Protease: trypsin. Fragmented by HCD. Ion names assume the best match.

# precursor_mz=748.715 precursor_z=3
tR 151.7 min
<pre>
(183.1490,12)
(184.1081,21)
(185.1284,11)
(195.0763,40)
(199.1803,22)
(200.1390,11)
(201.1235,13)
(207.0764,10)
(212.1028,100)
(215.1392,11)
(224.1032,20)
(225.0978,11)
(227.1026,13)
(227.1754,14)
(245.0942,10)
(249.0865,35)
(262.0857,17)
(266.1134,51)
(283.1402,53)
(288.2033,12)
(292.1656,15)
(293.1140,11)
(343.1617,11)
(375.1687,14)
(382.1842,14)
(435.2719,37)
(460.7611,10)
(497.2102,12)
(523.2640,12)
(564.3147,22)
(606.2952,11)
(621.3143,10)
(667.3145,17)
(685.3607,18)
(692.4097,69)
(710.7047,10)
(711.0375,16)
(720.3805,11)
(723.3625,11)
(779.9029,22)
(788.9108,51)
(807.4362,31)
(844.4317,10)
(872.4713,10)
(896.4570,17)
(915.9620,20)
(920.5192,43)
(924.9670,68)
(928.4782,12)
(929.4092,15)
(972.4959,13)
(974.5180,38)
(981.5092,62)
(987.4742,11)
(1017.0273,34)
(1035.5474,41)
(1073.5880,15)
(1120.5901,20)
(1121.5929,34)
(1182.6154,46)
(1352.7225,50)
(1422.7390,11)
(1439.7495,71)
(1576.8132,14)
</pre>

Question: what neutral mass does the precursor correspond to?
2243.123 Da [(m/z − 1.00728) × 3].

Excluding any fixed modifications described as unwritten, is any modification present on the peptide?
No modification to report.

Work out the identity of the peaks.
m/z 288.2033: y2
m/z 435.2719: y3
m/z 564.3147: y4
m/z 692.4097: y5
m/z 807.4362: y6
m/z 920.5192: y7
m/z 460.7611: y7++
m/z 1035.5474: y8
m/z 1182.6154: y9
m/z 1352.7225: y11
m/z 1439.7495: y12
m/z 720.3805: y12++
m/z 1576.8132: y13
m/z 788.9108: y13++
m/z 896.4570: y15++
m/z 924.9670: y16++
m/z 981.5092: y17++
m/z 1017.0273: y18++
m/z 710.7047: y19+++
m/z 212.1028: b2
m/z 283.1402: b3
m/z 1422.7390: y12-NH3
m/z 779.9029: y13-H2O++
m/z 844.4317: y14-NH3++
m/z 915.9620: y16-H2O++
m/z 972.4959: y17-H2O++
m/z 195.0763: b2-NH3
m/z 266.1134: b3-NH3
m/z 184.1081: a2
m/z 185.1284: internal AL
m/z 225.0978: internal HS
m/z 711.0375: y19+++ M+1

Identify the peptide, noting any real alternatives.
NPALGSQHSGLFDLDKEFLR
Confidence: confident